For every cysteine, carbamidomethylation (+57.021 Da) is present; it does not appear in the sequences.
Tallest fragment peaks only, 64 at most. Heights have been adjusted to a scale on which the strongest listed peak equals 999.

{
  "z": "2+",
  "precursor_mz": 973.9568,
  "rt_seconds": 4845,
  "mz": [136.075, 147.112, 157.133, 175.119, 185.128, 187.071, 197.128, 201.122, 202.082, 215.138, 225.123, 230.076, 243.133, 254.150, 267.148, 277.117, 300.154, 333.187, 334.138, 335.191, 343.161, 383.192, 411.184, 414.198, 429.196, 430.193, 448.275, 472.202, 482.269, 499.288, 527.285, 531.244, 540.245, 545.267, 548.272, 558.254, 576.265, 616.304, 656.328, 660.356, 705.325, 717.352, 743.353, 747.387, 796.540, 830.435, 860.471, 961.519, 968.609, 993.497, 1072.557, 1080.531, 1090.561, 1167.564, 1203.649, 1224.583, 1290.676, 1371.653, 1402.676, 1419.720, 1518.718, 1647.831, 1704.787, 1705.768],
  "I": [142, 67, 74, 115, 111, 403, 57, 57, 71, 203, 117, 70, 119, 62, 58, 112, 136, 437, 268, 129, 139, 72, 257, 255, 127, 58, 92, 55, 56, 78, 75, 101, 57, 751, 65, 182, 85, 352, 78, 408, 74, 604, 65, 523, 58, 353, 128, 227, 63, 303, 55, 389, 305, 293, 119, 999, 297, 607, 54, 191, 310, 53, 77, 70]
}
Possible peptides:
- ELGEFFGSSYITAPDGTR | high, 99%
PTMs: none | Molecular formula: C87H127N21O30 | Precursor mass error: -3.5 ppm | Bond coverage: 14 of 17 | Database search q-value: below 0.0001 | Source protein: Beta-ureidopropionase (100113520, A0A7M7G525) | Residues: 303-320 | Taxon: Nasonia vitripennis | Observed mass: 1945.899 Da | Residues the ladder does not order: E1-L2, P14-D15, G16-T17
Fragment assignments:
| m/z | ion |
|---|---|
| 136.075 | Imm-Y |
| 175.119 | y1 |
| 187.071 | int. GE |
| 215.138 | a2 |
| 225.123 | b2-18 |
| 243.133 | b2 |
| 277.117 | int. EF |
| 300.154 | b3 |
| 333.187 | y3 |
| 334.138 | int. GEF |
| 411.184 | b4-18 |
| 429.196 | b4 |
| 545.267 | y5 |
| 548.272 | a5 |
| 558.254 | b5-18 |
| 576.265 | b5 |
| 616.304 | y6 |
| 705.325 | b6-18 |
| 717.352 | y7 |
| 830.435 | y8 |
| 993.497 | y9 |
| 1080.531 | y10 |
| 1167.564 | y11 |
| 1224.583 | y12 |
| 1371.653 | y13 |
| 1518.718 | y14 |
| 1704.787 | y16 |

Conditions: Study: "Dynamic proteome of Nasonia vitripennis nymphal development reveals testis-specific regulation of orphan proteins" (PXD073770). The sample comes from Nasonia vitripennis. The protein sample was treated with trypsin for digestion. Measured on Q Exactive HF.